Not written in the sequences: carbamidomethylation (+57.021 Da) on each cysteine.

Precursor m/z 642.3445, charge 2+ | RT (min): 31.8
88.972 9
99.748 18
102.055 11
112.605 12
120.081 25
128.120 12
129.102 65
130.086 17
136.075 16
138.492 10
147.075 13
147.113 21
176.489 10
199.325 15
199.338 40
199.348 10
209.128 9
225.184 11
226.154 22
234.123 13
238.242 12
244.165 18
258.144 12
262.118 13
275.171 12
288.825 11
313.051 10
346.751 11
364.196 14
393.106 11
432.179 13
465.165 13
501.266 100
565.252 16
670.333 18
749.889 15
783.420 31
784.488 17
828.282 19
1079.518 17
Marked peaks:
102.055,E immonium
129.102,y1-18
130.086,y1-17
147.113,y1
209.128,b2-17
226.154,b2
258.144,y2-17
275.171,y2
501.266,y4
670.333,b6
783.420,b7
Peptide: KPDLSEIPEQK
Conf.: 0.99
Alternative assignments: none
Theoretical neutral mass: 1282.6769 Da
Share of listed intensity explained: 43%
Bond coverage: 5 of 10
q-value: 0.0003
Neutral mass: 1282.674 Da

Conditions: The sample was taken from Schistosoma mansoni. Sample details: material: esophageal fragment of adult worm; time: adult, 45 days after mouse infection. The protease here was trypsin. The spectra were recorded on Q Exactive HF.